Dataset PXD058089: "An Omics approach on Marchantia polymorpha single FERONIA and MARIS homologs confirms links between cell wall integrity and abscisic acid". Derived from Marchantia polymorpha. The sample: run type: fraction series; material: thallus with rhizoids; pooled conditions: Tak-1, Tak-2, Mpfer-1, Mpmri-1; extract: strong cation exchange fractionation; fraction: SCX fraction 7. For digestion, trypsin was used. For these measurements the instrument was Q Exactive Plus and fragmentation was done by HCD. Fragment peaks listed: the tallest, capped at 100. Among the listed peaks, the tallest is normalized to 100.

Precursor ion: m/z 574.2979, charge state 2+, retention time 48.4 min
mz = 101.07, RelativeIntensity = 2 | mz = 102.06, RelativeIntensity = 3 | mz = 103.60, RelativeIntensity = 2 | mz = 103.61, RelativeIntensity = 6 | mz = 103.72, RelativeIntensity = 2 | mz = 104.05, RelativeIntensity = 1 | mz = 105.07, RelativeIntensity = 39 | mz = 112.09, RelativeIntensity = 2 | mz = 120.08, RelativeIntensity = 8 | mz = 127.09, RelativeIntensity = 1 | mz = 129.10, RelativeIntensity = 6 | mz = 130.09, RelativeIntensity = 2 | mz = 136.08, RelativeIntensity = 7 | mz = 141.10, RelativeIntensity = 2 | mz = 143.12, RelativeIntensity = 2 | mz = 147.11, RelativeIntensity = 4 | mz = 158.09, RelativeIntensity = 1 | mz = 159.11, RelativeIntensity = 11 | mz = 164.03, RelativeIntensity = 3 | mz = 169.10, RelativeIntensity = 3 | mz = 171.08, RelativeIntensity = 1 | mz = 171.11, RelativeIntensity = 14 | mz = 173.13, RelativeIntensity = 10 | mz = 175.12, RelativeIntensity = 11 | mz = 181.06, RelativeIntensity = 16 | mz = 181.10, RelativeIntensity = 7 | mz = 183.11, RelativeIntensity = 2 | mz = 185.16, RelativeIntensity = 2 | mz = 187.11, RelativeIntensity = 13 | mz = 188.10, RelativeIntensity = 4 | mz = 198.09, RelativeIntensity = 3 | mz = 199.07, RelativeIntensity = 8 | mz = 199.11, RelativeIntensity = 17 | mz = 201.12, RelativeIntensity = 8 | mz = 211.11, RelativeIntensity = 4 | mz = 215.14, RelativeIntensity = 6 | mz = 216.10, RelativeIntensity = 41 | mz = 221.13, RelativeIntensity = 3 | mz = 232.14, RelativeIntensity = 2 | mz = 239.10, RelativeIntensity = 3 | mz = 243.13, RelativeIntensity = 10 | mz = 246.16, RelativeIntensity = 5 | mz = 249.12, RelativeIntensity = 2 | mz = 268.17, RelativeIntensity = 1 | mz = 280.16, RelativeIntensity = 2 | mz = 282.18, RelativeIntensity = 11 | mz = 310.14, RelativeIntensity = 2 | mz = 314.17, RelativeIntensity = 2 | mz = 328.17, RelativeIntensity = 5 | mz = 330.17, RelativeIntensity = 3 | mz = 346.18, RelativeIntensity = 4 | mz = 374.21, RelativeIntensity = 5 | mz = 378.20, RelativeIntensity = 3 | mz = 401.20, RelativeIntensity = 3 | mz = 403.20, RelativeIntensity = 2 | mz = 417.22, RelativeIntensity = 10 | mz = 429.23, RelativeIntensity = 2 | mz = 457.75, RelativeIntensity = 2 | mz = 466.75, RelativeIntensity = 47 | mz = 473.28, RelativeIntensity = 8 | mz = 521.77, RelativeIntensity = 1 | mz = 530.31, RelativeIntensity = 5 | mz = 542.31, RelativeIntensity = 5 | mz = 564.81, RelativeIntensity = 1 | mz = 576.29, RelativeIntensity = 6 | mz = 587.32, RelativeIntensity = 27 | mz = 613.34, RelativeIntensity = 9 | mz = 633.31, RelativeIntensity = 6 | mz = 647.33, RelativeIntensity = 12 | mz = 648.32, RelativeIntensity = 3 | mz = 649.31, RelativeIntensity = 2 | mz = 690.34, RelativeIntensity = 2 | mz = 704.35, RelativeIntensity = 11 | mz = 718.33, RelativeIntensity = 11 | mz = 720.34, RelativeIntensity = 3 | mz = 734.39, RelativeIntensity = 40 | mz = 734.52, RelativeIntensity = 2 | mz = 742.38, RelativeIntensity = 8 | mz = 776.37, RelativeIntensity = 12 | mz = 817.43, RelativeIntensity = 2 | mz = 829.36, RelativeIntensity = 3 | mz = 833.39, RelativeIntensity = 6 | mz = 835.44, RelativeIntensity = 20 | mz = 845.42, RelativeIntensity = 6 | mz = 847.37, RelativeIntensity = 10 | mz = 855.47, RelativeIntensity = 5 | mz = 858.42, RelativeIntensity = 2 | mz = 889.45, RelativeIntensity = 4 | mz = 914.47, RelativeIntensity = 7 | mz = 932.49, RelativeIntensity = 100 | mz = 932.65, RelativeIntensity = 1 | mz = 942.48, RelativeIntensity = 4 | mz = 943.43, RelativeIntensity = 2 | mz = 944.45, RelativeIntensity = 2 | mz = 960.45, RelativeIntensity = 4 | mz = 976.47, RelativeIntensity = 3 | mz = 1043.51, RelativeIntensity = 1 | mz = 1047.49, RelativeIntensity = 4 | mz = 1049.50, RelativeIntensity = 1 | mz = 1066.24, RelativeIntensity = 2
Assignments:
* 175.12 = y1 +R
* 232.14 = y2 +G
* 346.18 = y3 +N
* 417.22 = y4 +A
* 530.31 = y5 +L
* 587.32 = y6 +G
* 734.39 = y7 +F
* 835.44 = y8 +T
* 932.49 = y9 +P
* 466.75 = y9 2+
* 216.10 = b2 +SQ
* 158.09 = y1-NH3
* 817.43 = y8-H2O
* 914.47 = y9-H2O
* 457.75 = y9-H2O 2+
* 521.77 = y10-H2O 2+
* 198.09 = b2-H2O
* 199.07 = b2-NH3
* 188.10 = a2
* 143.12 = int GL-CO
* 171.11 = int GL
* 181.10 = int PT-H2O
* 199.11 = int PT
* 221.13 = int TF-CO
* 249.12 = int TF
* 403.20 = int PTFG
* 101.07 = imm Q
* 112.09 = imm R-NH3
* 120.08 = imm F
Best hit: SQPTFGLANGR (very high)
Mods: none
Formula: C49H78N16O16
Error: +2.7 ppm
Protein match: Protein transport protein SEC23 (AXG93_3719s1380, A0A176VM71)
Protein positions: 106-116
Organism: Marchantia polymorpha
Precursor neutral mass: 1146.581 Da
Order not shown by the fragments: S1-Q2